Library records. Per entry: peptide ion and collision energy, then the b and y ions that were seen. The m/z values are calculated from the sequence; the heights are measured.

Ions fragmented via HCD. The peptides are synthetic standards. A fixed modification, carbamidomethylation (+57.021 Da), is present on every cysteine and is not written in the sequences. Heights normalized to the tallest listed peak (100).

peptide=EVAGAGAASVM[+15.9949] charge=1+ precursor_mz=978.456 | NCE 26
166.053=24 = y1
229.118=2 = b2
265.122=24 = y2
300.155=5 = b3
352.154=29 = y3
357.177=5 = b4
423.191=49 = y4
428.214=21 = b5
485.235=14 = b6
494.228=20 = y5
551.249=55 = y6
556.273=79 = b7
622.286=15 = y7
627.310=100 = b8
679.308=51 = y8
714.342=47 = b9
750.345=52 = y9
813.410=26 = b10
849.413=2 = y10

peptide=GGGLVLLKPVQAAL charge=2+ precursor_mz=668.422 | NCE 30
132.102=24 = y1
172.072=12 = b3
203.139=42 = y2
274.176=11 = y3
285.156=100 = b4
384.224=79 = b5
402.235=9 = y4
497.308=60 = b6
531.837=10 = b11++
567.356=18 = b12++
598.356=39 = y6
610.392=33 = b7
611.400=8 = y12++
726.451=55 = y7
738.487=7 = b8
839.535=46 = y8
934.608=23 = b10
952.619=73 = y9
1051.687=30 = y10
1062.667=19 = b11
1133.704=14 = b12
1204.741=7 = b13

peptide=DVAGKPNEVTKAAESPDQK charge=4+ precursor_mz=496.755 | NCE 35
147.113=50 = y1
215.103=65 = b2
244.129=15 = y4++
275.171=50 = y2
390.198=5 = y3
487.251=45 = y4
505.255=10 = y14+++
537.775=5 = y10++
547.953=10 = y15+++
566.960=10 = y16+++
574.283=25 = y5
590.639=75 = y17+++
651.830=5 = y12++
703.326=15 = y6
708.852=10 = y13++
749.381=15 = b15++
757.378=100 = y14++
774.363=25 = y7
845.400=30 = y8
973.495=5 = y9
1074.543=10 = y10

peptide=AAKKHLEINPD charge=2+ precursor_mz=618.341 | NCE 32
143.081=2 = b2
231.098=100 = y2
345.140=8 = y3
389.732=2 = b7++
399.271=3 = b4
446.274=3 = b8++
503.296=14 = b9++
536.330=2 = b5
551.822=3 = b10++
649.414=7 = b6
778.457=7 = b7
837.410=2 = y7
891.541=13 = b8
1005.584=35 = b9

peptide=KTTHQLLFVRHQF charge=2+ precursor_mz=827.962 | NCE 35
166.086=14 = y1
230.150=5 = b2
294.145=8 = y2
331.198=8 = b3
431.204=45 = y3
468.257=41 = b4
485.279=19 = b8++
587.305=58 = y4
594.338=7 = y9++
596.315=20 = b5
612.864=5 = b10++
662.867=33 = y10++
681.394=21 = b11++
686.373=43 = y5
709.399=15 = b6
713.391=15 = y11++
745.423=17 = b12++
763.915=10 = y12++
822.483=13 = b7
833.442=93 = y6
946.526=98 = y7
969.552=8 = b8
1059.610=100 = y8
1068.620=7 = b9
1187.668=94 = y9
1224.721=7 = b10
1324.727=16 = y10
1425.775=5 = y11

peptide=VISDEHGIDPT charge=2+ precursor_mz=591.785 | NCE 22
213.160=58 = b2
217.118=83 = y2
300.192=3 = b3
332.145=25 = y3
415.219=1 = b4
483.730=4 = b9++
485.709=5 = y9++
532.256=7 = b10++
542.251=8 = y10++
681.320=2 = b6
738.342=2 = b7
768.352=3 = y7
851.426=22 = b8
883.379=5 = y8
966.453=59 = b9
970.411=100 = y9
1083.495=5 = y10